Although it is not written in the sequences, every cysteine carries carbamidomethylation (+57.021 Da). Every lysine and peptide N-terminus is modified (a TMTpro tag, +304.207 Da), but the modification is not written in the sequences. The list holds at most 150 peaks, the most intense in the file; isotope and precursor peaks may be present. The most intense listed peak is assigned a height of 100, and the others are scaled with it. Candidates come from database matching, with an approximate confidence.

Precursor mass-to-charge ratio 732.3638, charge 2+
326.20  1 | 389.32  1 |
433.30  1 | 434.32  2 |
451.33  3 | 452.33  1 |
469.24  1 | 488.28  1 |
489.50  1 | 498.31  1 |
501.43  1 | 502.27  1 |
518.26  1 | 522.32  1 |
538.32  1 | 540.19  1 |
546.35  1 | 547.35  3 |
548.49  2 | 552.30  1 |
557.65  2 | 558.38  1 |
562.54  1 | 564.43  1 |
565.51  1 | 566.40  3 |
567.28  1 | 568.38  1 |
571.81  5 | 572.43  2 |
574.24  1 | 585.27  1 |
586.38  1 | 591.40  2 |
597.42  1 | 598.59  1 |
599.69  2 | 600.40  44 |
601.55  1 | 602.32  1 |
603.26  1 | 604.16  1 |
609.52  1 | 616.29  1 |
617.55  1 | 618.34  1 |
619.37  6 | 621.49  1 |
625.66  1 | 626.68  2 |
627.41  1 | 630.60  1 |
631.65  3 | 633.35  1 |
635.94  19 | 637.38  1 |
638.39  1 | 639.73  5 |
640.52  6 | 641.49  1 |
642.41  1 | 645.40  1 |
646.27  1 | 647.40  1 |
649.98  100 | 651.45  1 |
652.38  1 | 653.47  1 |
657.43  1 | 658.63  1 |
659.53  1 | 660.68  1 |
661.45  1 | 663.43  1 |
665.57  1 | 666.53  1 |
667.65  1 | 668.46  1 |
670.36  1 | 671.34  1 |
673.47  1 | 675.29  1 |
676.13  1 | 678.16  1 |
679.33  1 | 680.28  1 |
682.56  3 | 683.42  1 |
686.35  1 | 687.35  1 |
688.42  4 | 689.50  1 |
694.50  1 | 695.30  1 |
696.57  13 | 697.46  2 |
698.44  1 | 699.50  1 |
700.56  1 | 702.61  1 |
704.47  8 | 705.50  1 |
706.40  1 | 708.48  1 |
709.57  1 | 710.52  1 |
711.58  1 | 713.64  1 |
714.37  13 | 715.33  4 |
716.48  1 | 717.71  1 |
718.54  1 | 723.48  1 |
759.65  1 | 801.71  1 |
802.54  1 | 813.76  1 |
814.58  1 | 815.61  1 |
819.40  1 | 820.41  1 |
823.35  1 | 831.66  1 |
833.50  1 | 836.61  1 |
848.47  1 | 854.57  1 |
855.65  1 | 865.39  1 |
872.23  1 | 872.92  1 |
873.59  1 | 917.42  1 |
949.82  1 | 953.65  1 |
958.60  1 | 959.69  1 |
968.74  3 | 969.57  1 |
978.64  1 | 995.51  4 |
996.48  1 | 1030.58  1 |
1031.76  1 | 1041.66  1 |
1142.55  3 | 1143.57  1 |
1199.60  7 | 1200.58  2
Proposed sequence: EIWDM(ox)FGVF, 90%
PTMs: oxidation on M5 | Molecular formula: C64[13C]7H99N11[15N]2O18S | Precursor error: +0.2 ppm | Bonds covered: 5 of 8 | Specificity: one end was not made by the enzyme | Stretches of unproven order: W3-M5, V8-F9
What each peak is: 1199.60 [b7], 995.51 [b5], 451.33 [y4-H2O], 1142.55 [b6], 547.35 [b2], 434.32 [b1], 1200.58 [b7 isotope], 1143.57 [b6 isotope], 996.48 [b5 isotope], 452.33 [y4-H2O isotope]

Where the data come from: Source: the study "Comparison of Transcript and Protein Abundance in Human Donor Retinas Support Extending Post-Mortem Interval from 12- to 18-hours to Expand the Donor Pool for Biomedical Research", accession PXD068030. The analysed material came from Homo sapiens. Recorded for this sample: material: retina (macular punch inferior to fovea); mixed in multiplex: post-mortem interval 12 h and 18 h, 7 donors; fraction: high pH fraction 27% acetonitrile. Enzymatic digestion was performed using trypsin. These are CID spectra acquired on Orbitrap Eclipse. Expect fragment mass errors of up to 0.5 m/z.